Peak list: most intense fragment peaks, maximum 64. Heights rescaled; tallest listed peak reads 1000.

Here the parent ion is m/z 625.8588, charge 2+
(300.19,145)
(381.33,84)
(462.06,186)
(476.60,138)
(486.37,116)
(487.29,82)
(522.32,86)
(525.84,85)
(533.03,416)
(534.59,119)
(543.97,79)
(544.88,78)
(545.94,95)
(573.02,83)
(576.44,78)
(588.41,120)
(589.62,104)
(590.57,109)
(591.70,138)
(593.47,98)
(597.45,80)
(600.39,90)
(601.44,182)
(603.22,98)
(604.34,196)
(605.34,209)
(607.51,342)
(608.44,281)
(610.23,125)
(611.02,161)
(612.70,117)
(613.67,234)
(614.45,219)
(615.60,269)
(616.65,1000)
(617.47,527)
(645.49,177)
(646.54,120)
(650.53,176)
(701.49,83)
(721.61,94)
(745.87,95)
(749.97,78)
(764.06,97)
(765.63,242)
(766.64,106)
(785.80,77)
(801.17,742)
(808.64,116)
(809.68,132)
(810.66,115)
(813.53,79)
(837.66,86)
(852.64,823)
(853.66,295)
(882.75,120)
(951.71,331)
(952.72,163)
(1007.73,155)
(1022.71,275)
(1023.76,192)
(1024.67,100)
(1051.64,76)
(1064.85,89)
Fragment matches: y5 at 593.47, y6 at 650.53, y7 at 765.63, y8 at 852.64, y9 at 951.71, y10 at 1064.85, y10++ at 533.03, b5 at 486.37, b6 at 601.44, b10 at 1007.73, y5-NH3 at 576.44, b11-H2O++ at 543.97, y3 or b4-H2O at 381.33, precursor-H2O++ at 616.65, y7 isotope at 766.64, y9 isotope at 952.72
Proposed peptide: SVLVSN[Deamidated]GVIHPK
Estimated confidence: near certain, 98%
Mods: deamidation on N6 | Calculated mass: 1249.7030 Da | Mass error: +0.0 ppm | Share of listed intensity explained: 35% | Backbone bonds with an ion: 7 of 11 | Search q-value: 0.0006 | Neutral mass: 1249.703 Da

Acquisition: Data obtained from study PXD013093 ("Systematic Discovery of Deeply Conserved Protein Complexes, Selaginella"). Species of origin: Selaginella moellendorffii. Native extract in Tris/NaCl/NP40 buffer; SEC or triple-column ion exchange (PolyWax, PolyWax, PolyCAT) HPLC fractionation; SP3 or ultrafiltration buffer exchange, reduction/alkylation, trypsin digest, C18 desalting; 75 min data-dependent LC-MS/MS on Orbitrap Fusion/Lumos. Conditions of this sample: run type: fraction series; material: green tissue; extract: native protein extract, size exclusion chromatography; fraction: SEC fraction 26. The proteins were cleaved with trypsin. These spectra were measured on Orbitrap Fusion Lumos. Fragments were measured at unit resolution, so match them within 0.5 m/z.